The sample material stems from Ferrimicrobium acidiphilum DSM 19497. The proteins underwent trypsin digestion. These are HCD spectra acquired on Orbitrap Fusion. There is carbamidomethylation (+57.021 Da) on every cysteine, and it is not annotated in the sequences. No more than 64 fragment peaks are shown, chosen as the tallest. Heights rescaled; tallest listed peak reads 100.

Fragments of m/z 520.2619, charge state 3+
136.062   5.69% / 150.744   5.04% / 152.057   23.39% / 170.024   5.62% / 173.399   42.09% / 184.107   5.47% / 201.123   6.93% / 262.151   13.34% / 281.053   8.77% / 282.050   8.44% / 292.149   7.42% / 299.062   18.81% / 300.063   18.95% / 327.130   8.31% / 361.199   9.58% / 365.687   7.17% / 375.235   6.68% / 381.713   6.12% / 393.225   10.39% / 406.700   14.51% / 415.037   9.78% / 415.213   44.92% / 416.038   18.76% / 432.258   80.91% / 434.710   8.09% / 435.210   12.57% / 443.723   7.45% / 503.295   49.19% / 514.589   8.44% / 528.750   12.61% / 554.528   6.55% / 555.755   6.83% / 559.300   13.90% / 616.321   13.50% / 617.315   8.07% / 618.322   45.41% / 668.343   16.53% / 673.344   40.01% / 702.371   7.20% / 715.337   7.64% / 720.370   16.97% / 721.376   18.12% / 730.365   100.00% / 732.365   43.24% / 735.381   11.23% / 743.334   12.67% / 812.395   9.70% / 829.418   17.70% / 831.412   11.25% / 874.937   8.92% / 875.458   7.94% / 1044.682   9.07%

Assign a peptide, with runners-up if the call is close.
GRFPTGGGPNDAGLSR
Confidence: near certain, 99%
Competing matches: none in contention

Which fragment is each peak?
201.123 (LS internal) | 262.151 (y2) | 327.130 (PND internal) | 361.199 (b3) | 365.687 (b8^2+) | 375.235 (y3) | 406.700 (y8-NH3^2+) | 415.213 (y8^2+) | 432.258 (y4) | 435.210 (y9-NH3^2+) | 443.723 (y9^2+) | 503.295 (y5) | 514.589 (parent-NH3^3+) | 528.750 (b11^2+) | 555.755 (b12-NH3^2+) | 559.300 (b5) | 616.321 (b6) | 618.322 (y6) | 673.344 (b7) | 702.371 (a8) | 715.337 (y7-NH3) | 730.365 (b8) | 732.365 (y7) | 812.395 (y8-NH3) | 829.418 (y8)

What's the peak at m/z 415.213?
The identity of the m/z 415.213 peak is y8^2+: the last 8 residues (PNDAGLSR), charge 2+.

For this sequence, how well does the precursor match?
Theory gives m/z 520.2622; the error is then -0.6 ppm.